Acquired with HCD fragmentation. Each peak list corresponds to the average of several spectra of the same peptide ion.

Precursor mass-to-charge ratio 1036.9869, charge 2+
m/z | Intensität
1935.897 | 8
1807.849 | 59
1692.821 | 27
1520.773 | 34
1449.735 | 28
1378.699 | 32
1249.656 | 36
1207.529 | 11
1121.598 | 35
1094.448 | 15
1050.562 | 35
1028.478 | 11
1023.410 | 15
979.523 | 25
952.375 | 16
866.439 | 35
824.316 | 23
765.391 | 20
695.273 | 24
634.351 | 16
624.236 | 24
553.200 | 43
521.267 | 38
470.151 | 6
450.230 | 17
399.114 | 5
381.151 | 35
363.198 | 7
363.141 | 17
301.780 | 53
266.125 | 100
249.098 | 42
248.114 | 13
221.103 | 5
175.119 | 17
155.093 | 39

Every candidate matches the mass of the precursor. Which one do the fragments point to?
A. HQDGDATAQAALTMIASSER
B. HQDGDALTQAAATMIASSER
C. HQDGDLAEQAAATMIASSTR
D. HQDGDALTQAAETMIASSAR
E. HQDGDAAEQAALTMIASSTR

E, HQDGDAAEQAALTMIASSTR.

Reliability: 99%
Explained peaks: y_1 = 175.12, b_2-H2O = 248.11, b_2-NH3 = 249.10, b_2 = 266.13, b_3-H2O = 363.14, y_3 = 363.20, b_3 = 381.15, y_4 = 450.23, y_5 = 521.27, b_5 = 553.20, b_6 = 624.24, y_6 = 634.35, b_7 = 695.27, y_7 = 765.39, b_8 = 824.32, y_8 = 866.44, b_9 = 952.38, y_9 = 979.52, b_10 = 1023.41, precursor-NH3^2 = 1028.48, y_10 = 1050.56, b_11 = 1094.45, y_11 = 1121.60, b_12 = 1207.53, y_12 = 1249.66, y_13 = 1378.70, y_14 = 1449.74, y_15 = 1520.77, y_17 = 1692.82, y_18 = 1807.85, y_19 = 1935.90